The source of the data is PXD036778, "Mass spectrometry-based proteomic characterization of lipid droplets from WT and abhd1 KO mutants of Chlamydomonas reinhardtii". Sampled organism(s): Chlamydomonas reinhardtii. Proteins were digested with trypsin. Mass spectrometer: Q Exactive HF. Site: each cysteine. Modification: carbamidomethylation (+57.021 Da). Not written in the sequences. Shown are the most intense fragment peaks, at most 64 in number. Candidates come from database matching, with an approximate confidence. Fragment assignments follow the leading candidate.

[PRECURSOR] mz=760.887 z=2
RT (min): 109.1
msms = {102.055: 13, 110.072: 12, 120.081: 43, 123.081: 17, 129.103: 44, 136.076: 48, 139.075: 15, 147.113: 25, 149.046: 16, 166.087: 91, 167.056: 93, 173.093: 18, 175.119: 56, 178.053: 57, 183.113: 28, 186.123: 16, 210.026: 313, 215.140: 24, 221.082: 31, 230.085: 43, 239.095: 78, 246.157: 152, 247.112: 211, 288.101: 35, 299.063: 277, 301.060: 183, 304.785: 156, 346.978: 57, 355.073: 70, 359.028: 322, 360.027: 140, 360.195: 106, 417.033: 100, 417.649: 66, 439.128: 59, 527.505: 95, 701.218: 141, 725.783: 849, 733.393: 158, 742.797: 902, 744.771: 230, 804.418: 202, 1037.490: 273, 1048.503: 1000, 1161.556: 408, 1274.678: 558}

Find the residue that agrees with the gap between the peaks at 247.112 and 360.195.
The gap comes to 113.083. The residue that fits is leucine or isoleucine (L/I), residue mass 113.084.

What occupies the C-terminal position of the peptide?
R = arginine.

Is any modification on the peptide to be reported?
Yes, modified as follows: oxidation on M2.

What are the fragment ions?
[(175.119, "y1"), (246.157, "y2"), (733.393, "y7"), (804.418, "y8"), (1048.503, "y10"), (1161.556, "y11"), (1274.678, "y12"), (247.112, "b2"), (360.195, "b3"), (183.113, "b2-CH4SO"), (102.055, "E immonium")]

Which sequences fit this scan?
* VM[Oxidation]LLDEATSALDAR (prob. 99%)

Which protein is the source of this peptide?
MDR-like ABC transporter (CHLRE_17g725200v5, A0A2K3CQM8), residues 1322 to 1335.

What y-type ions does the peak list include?
y1, y2, y7, y8, y10, y11 and y12.